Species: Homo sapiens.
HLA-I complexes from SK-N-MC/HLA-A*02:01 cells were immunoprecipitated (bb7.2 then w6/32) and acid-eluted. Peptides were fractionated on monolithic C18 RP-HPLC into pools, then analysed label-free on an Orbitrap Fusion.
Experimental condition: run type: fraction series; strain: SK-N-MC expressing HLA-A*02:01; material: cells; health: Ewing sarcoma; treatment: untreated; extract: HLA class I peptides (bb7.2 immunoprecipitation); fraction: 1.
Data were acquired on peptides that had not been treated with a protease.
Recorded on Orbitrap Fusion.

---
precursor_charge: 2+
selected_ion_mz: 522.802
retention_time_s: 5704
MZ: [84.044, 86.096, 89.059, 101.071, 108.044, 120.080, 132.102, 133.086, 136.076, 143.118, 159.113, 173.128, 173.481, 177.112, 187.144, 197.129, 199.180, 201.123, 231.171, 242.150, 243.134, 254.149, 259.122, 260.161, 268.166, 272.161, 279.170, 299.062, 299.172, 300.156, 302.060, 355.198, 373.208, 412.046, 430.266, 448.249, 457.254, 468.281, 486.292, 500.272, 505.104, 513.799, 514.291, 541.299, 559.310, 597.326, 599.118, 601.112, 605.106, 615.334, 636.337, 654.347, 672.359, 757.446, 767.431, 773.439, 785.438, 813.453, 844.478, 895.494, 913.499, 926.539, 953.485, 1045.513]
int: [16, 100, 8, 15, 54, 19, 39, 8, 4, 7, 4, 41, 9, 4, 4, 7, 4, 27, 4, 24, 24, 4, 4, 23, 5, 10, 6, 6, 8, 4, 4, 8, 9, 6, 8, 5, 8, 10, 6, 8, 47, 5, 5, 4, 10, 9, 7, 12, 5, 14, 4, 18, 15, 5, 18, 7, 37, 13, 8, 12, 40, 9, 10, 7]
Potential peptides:
  SLATLEGIQL: 99%
Molecular formula: C46H81N11O16
Calculated mass: 1043.5863 Da
Explained intensity: 66%
From protein: Zinc finger protein 236 (ZNF236, Q9UL36)
Organism: Homo sapiens
Observed mass: 1043.589 Da
Matched peaks:
84.044: imm. E-H2O
86.096: imm. L/I
101.071: imm. Q
132.102: y1
173.128: a2
201.123: b2
242.150: y2-H2O
243.134: y2-NH3
254.149: b3-H2O
260.161: y2
272.161: b3
299.172: internal GIQ
300.156: internal LEG
355.198: b4-H2O
373.208: b4
430.266: y4
468.281: b5-H2O
486.292: b5
513.799: parent-H2O^2
514.291: parent-NH3^2
541.299: y5-H2O
559.310: y5
597.326: b6-H2O
615.334: b6
654.347: b7-H2O
672.359: b7
757.446: a8
767.431: b8-H2O
773.439: y7
785.438: b8
844.478: y8
895.494: b9-H2O
913.499: b9